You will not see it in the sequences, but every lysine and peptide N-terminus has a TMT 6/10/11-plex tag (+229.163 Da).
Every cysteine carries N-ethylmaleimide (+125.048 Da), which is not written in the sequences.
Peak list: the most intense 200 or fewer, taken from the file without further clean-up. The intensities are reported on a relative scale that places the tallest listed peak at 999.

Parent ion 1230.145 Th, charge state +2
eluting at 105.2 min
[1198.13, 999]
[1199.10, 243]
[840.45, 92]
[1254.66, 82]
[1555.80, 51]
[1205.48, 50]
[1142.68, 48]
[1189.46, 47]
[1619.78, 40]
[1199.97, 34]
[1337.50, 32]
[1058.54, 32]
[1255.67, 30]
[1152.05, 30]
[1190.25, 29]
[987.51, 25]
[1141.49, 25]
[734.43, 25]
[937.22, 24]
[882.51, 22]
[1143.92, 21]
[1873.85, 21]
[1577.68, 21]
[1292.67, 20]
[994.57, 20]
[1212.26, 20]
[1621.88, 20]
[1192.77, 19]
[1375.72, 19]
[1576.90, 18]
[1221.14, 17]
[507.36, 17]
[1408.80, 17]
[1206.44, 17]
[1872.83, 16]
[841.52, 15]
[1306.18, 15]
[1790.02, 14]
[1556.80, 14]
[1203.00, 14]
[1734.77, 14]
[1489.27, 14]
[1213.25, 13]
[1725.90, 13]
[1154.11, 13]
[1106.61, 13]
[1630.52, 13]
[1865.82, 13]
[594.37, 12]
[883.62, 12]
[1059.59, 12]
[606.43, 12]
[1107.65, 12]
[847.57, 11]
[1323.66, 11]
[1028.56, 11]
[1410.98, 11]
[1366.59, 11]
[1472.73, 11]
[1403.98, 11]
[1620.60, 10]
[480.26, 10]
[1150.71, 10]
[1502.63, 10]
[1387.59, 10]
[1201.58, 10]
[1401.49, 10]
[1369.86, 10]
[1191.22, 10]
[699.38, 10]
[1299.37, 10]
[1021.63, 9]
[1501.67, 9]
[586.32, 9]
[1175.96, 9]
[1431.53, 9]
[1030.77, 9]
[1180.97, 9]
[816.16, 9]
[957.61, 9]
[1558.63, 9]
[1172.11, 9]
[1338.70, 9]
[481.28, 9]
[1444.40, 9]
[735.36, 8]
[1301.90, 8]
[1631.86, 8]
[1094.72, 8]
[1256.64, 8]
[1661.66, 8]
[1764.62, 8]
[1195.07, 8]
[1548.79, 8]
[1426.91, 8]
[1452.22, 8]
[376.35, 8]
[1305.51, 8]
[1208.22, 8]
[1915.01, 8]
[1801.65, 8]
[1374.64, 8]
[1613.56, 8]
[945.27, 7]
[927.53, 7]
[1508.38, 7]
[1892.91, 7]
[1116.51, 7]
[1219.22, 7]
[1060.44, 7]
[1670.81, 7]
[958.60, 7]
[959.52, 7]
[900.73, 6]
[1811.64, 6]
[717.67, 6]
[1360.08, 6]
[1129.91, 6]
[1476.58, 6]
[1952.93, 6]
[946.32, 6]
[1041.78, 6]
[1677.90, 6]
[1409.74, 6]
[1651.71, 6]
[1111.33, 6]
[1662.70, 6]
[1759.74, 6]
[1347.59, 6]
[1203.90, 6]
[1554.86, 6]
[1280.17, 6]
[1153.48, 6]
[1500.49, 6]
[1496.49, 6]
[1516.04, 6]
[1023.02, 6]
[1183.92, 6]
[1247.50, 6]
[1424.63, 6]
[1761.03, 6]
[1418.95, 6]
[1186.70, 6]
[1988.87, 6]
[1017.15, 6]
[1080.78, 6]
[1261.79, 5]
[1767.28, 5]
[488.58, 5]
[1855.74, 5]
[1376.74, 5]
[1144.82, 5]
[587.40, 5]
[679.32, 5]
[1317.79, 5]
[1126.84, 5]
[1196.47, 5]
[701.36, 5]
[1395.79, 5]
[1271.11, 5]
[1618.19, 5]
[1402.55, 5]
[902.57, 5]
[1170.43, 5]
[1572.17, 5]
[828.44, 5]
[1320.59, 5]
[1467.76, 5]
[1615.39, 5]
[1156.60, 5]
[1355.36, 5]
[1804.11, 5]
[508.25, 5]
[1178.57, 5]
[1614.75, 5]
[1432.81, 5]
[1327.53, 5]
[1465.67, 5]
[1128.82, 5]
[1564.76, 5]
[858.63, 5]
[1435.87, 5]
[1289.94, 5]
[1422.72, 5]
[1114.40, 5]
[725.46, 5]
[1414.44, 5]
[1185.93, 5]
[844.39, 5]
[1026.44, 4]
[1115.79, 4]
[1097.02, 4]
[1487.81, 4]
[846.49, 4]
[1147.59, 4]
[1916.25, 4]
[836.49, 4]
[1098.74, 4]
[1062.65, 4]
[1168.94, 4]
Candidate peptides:
1. HNIMDFAM[+15.9949]PYFIQVMK, fairly confident
Modifications: oxidation on M8; Explained intensity: 13%; Bond coverage: 6 of 15; Precursor neutral mass: 2458.275 Da
Fragment assignments:
734.43	y4
735.36	y4 iso1
840.45	b5
841.52	b5 iso1
987.51	b6
994.57	y6
1058.54	b7
1059.59	b7 iso1
1205.48	b8
1206.44	b8 iso1
1254.66	y8
1255.67	y8 iso1
1619.78	y11
1620.60	y11 iso1

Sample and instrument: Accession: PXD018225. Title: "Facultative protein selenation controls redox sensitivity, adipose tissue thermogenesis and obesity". The sample was prepared from Mus musculus. The proteins had been digested by trypsin. The instrument was LTQ Orbitrap Velos, and the fragmentation method was CID. Low-resolution MS/MS; allow 0.5 m/z on fragment masses.